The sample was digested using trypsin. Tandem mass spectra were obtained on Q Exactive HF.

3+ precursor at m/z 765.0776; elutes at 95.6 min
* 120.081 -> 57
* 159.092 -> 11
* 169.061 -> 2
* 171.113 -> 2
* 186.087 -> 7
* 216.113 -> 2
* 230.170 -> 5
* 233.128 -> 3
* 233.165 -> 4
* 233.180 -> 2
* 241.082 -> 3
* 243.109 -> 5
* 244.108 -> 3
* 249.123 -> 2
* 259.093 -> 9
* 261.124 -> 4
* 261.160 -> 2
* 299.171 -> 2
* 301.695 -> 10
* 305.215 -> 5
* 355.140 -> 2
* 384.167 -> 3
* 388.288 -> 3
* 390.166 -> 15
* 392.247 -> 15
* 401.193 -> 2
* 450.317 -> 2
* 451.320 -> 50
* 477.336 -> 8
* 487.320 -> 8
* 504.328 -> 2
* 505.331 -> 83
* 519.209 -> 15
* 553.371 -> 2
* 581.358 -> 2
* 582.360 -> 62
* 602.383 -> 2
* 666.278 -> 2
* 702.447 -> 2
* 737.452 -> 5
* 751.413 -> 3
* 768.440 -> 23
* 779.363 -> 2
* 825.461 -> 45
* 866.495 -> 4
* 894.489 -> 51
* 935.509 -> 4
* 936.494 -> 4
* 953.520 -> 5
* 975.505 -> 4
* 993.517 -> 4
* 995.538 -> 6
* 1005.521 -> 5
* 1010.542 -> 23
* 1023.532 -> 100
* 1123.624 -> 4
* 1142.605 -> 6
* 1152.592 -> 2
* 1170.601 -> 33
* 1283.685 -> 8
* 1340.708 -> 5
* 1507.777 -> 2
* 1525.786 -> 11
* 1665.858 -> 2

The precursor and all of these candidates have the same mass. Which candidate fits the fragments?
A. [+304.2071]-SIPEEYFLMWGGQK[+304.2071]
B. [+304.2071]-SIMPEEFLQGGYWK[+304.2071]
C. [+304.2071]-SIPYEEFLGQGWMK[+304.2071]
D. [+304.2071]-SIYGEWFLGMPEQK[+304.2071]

Answer C: [+304.2071]-SIPYEEFLGQGWMK[+304.2071].

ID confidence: near certain, 99%
Annotated peaks: b6 at 1023.53; b2 at 505.33; y2 at 582.36; imm(F) at 120.08; b5 at 894.49; y1 at 451.32; y4 at 825.46; b7 at 1170.60; y6 at 1010.54; y3 at 768.44; b1 at 392.25; int PYE at 390.17; int PYEE at 519.21; imm(W) at 159.09; b11 at 1525.79; int EE at 259.09; b8 at 1283.69; b2-H2O at 487.32; a2 at 477.34; int GQ at 186.09; a6 at 995.54; a7 at 1142.61; y5 at 953.52; b9 at 1340.71; cleaved tag at 305.22; int GQG at 243.11; b6-H2O at 1005.52; y5-NH3 at 936.49; int PY at 261.12; y6-NH3 at 993.52; a5 at 866.50; int FL-CO at 233.17; y7 at 1123.62; int GW at 244.11; int EE-H2O at 241.08; int PY-CO at 233.13; y3-NH3 at 751.41; int FL at 261.16; b7-H2O at 1152.59; int PYEEF at 666.28; int GW-CO at 216.11; b3 at 602.38; b11-H2O at 1507.78; int LGQ at 299.17; int LG at 171.11; int PYEEFL at 779.36